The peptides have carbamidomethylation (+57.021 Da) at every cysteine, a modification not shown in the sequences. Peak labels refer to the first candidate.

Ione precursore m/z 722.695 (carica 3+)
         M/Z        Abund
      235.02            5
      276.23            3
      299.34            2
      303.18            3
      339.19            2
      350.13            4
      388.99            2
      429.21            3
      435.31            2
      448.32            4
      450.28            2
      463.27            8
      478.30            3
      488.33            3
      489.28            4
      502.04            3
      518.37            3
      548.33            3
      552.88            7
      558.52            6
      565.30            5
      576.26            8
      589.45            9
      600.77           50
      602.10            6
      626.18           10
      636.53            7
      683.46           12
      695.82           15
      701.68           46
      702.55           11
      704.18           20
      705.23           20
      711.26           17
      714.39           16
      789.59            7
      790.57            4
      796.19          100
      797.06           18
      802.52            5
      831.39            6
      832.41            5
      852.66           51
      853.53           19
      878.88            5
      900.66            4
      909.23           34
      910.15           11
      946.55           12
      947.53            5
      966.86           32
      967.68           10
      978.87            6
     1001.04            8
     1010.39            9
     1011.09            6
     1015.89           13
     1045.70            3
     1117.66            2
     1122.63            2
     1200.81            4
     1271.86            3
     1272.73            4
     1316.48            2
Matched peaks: 235.02 (b2); 276.23 (y2); 350.13 (b3); 435.31 (a4); 448.32 (b7(2+)); 463.27 (b4); 518.37 (y4); 548.33 (a5); 576.26 (b5); 589.45 (y5); 636.53 (y11(2+)); 683.46 (b11(2+)); 714.39 (y12(2+)); 789.59 (b13(2+)); 796.19 (y13(2+)); 852.66 (y14(2+)); 909.23 (y15(2+)); 966.86 (y16(2+)); 1010.39 (y17(2+) or b17(2+)); 1045.70 (y9); 1271.86 (y11)
Possible sequences:
#1 M[Oxidation]SDLIYRPEDEVLAELEK - almost certain
Chemical formula: C94H152N22O34S
Calculated monoisotopic mass: 2165.0562 Da
Matched intensity: 45%
Bond coverage: 11 of 17

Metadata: The biological material was derived from Populus tremula x Populus alba. Recorded for this sample: strain: INRA 717-1B4; material: leaf; extract: chitin bead affinity pull-down, SDS-PAGE gel slice in-gel tryptic digest. Proteins were digested with trypsin. Which instrument? LTQ Orbitrap Velos. The fragment scans are low resolution (about ±0.5 m/z).